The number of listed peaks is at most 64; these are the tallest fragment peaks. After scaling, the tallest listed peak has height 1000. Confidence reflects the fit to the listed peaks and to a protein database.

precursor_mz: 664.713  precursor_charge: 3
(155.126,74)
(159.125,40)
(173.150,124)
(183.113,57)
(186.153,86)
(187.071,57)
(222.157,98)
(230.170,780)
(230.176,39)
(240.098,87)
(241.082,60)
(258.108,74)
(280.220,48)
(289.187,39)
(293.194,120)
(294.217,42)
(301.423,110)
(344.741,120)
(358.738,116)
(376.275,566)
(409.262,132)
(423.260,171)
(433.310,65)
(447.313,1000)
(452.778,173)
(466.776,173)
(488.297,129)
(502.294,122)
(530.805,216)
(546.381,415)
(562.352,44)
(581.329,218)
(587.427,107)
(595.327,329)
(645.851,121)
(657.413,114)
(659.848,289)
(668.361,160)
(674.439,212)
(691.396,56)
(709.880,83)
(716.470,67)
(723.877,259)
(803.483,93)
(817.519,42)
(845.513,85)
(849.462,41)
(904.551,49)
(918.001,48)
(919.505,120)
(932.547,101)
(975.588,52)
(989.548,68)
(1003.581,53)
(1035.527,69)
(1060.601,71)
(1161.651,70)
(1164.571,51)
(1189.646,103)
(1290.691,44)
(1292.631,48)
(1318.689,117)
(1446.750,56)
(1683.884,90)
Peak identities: 376.275: y1 +K(+229.16), 447.313: y2 +A, 546.381: y3 +V, 674.439: y4 +Q, 803.483: y5 +E, 989.548: y7 +GE, 587.427: b1 +(+229.16)-K(+229.16), 294.217: b1++, 716.470: b2 +E, 358.738: b2++, 845.513: b3 +E, 423.260: b3++, 932.547: b4 +S, 466.776: b4++, 1003.581: b5 +A, 502.294: b5++, 1060.601: b6 +G, 530.805: b6++, 1189.646: b7 +E, 595.327: b7++, 1318.689: b8 +E, 659.848: b8++, 1446.750: b9 +Q, 723.877: b9++, 657.413: y4-NH3, 817.519: a3, 904.551: a4, 975.588: a5, 1161.651: a7, 1290.691: a8, 187.071: int(GE), 240.098: int(EQ-H2O), 258.108: int(EQ), 230.170: intact tag
Best match: (+229.16)-K(+229.16)EESAGEEQVAK(+229.16) [0.99]
Molecular formula: C77[13C]12H149N18[15N]3O29 | Calculated monoisotopic mass: 1991.1144 Da | Explained intensity: 70% | Bond coverage: 11 of 11 | Residues whose order the peaks leave open: none

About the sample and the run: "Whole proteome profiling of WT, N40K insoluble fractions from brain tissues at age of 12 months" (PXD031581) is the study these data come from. The sample was sourced from Mus musculus. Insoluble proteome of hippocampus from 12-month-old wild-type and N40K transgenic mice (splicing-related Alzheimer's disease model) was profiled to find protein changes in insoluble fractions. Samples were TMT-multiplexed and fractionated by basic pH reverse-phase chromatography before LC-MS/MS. Recorded for this sample: run type: fraction series; material: hippocampus; time: 12 months of age; extract: RIPA-insoluble fraction (8 M urea, 2% SDS); tmt mix: wild type and N40K transgenic; fraction: 30. The digest was prepared with trypsin. How were the spectra acquired? On Q Exactive HF, using HCD.